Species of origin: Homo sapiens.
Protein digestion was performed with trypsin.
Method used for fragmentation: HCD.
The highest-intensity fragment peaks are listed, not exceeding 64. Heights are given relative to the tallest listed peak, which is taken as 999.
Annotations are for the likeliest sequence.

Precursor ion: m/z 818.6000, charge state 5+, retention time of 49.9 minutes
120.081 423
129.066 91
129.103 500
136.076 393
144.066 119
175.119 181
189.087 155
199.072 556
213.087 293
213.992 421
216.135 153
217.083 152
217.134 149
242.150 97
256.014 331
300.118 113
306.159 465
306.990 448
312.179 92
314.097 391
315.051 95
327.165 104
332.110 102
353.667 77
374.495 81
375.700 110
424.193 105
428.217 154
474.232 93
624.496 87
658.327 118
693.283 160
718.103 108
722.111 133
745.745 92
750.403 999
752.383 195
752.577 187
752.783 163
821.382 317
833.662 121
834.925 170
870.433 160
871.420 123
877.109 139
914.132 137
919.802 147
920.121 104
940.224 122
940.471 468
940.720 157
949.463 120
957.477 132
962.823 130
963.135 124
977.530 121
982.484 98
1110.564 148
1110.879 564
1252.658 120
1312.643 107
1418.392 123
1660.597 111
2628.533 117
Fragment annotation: 175.119 [y1 +R], 306.159 [y2 +M], 693.283 [y5 +EEE], 821.382 [y6 +K], 949.463 [y7 +K], 940.471 [y15 2+], 919.802 [y22 3+], 1110.564 [y27 3+], 217.083 [b2 +DT], 332.110 [b3 +D], 199.072 [b2-H2O], 314.097 [b3-H2O], 189.087 [a2], 300.118 [PDS internal], 428.217 [PDSK internal], 120.081 [immonium F], 136.076 [immonium Y]
Top hit: DTDPDSKPFSLQETYEAKRNEFLGELQKKEEEMR isolated at M+1
Confidence in the match: 0.90
Elemental formula: C176H275N47O63S | Theoretical neutral mass: 4086.9481 Da | Bond coverage: 10 of 33 | Neutral mass: 4087.964 Da (M+1 peak)